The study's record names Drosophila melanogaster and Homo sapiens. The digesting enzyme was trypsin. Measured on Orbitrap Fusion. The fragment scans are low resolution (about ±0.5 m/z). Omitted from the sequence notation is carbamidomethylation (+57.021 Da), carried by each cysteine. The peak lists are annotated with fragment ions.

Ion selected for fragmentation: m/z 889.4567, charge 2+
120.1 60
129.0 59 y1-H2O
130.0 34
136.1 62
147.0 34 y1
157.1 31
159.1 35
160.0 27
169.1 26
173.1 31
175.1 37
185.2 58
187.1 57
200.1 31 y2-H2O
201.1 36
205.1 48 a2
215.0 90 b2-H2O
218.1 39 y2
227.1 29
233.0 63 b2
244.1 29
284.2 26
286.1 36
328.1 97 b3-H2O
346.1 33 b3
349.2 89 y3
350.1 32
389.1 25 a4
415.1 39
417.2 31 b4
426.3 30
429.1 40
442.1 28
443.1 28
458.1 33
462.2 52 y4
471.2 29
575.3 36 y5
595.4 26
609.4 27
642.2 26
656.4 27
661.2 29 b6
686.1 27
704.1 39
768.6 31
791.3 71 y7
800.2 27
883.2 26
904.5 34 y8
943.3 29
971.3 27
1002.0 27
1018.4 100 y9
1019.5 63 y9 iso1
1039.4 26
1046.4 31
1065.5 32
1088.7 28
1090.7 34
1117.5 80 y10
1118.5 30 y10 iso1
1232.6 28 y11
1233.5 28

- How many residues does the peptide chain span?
  16 amino acid residues.

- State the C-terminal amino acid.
  K, lysine.

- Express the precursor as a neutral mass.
  1776.899 Da, calculated as (m/z − 1.00728) × 2.

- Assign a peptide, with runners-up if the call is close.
  MTLAEDVNLSELIMAK
Probability correct: 99%

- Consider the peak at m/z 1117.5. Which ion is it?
  Assignment for m/z 1117.5: y10, i.e. the last 10 residues (VNLSELIMAK), charge 1+.